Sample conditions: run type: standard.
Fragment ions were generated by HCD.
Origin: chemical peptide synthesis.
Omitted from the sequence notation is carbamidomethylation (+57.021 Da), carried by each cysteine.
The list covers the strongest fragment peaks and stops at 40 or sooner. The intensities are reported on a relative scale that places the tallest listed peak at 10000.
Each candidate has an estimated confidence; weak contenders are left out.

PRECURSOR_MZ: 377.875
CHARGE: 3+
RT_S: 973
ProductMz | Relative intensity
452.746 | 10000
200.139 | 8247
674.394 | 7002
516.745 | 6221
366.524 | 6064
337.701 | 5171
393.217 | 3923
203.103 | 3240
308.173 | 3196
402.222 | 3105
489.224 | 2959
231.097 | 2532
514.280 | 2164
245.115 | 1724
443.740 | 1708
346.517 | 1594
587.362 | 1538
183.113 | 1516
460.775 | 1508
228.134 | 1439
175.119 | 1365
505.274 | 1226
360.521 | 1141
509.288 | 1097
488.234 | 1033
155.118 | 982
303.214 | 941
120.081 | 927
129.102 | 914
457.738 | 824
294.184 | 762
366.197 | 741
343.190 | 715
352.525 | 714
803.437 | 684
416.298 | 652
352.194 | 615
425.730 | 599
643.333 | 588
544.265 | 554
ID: NLTESGNLKR [confident]
Monoisotopic mass: 1130.6044 Da
Intensity explained: 58%
Backbone bonds with an ion: 8 of 9
Order not shown by the fragments: G6-N7
Peak identities: [(452.75, "y_8++"), (200.14, "a_2"), (674.39, "y_6"), (337.70, "y_6++"), (393.22, "y_7-H2O++"), (203.10, "internal TE-CO"), (402.22, "y_7++"), (231.10, "internal TE"), (443.74, "y_8-H2O++"), (587.36, "y_5"), (228.13, "b_2"), (175.12, "y_1"), (509.29, "y_9++"), (303.21, "y_2"), (294.18, "y_5++"), (803.44, "y_7"), (416.30, "y_3")]